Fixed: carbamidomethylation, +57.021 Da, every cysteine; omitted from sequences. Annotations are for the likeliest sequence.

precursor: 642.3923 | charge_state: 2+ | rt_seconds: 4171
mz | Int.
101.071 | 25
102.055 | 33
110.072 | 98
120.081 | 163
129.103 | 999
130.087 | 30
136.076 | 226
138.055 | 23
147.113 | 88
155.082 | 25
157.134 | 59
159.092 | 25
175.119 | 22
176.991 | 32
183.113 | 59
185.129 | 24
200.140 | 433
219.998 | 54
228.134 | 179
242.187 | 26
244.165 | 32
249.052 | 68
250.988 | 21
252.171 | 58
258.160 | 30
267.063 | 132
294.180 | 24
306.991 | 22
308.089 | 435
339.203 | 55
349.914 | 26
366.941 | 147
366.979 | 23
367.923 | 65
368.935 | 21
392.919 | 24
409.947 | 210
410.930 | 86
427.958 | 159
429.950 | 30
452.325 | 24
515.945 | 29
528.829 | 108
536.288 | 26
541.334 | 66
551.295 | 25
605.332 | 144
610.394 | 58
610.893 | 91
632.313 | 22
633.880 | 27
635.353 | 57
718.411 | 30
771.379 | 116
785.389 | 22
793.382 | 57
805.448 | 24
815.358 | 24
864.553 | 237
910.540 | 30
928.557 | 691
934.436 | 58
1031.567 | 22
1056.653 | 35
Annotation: 129.103 = y1-H2O, 130.087 = y1-NH3, 147.113 = y1, 200.140 = a2, 228.134 = b2, 339.203 = b3-NH3, 452.325 = int. LKPL, 528.829 = y9++, 541.334 = y5-CH4SO, 605.332 = y5, 610.394 = parent-CH4SO++, 633.880 = parent-NH3++, 718.411 = y6, 864.553 = y8-CH4SO, 910.540 = y8-H2O, 928.557 = y8, 1056.653 = y9
Best hit: NLKPLLPM[Oxidation]LTK (confidence 98%)
Calculated monoisotopic mass: 1282.7683 Da; Precursor error: +1.4 ppm; Backbone bonds with an ion: 5 of 10; Organism: Ixodes scapularis; Stretches of unproven order: N1-L2, P4-L5, P7-T10

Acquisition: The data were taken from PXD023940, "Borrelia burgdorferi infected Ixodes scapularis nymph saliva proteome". Sample conditions: organism: Ixodes scapularis; material: saliva. The digesting enzyme was trypsin. The mass spectrometer used for acquisition was Q Exactive.